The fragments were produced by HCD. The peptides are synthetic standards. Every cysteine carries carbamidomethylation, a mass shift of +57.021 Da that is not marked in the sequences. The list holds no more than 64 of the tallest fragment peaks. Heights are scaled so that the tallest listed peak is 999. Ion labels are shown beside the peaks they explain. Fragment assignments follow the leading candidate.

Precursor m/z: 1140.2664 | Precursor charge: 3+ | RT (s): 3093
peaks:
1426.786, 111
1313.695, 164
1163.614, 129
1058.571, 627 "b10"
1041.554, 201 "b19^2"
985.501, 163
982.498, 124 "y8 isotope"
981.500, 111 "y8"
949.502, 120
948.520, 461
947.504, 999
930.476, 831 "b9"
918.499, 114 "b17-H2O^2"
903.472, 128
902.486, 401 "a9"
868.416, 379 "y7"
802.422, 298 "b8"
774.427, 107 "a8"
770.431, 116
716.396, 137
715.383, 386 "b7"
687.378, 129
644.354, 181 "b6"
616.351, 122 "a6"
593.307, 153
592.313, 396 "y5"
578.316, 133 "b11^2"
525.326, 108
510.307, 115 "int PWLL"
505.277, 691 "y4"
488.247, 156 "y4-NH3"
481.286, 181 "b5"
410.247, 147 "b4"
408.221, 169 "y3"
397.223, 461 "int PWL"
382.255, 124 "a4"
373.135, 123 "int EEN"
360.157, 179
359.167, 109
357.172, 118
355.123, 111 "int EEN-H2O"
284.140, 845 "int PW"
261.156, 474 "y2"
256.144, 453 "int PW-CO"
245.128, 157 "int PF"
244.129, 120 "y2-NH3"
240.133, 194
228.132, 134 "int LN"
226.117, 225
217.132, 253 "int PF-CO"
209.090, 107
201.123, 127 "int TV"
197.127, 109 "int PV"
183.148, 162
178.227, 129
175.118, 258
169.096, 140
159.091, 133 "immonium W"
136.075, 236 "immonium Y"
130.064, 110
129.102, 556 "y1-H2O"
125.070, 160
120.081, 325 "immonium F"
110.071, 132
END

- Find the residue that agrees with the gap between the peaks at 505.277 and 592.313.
  Subtraction gives 87.036, which matches the residue mass of serine (S) (87.032).

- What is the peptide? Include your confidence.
  RGPVAYASQKPWLLNATVEENIIFESPFNK
How sure: 0.99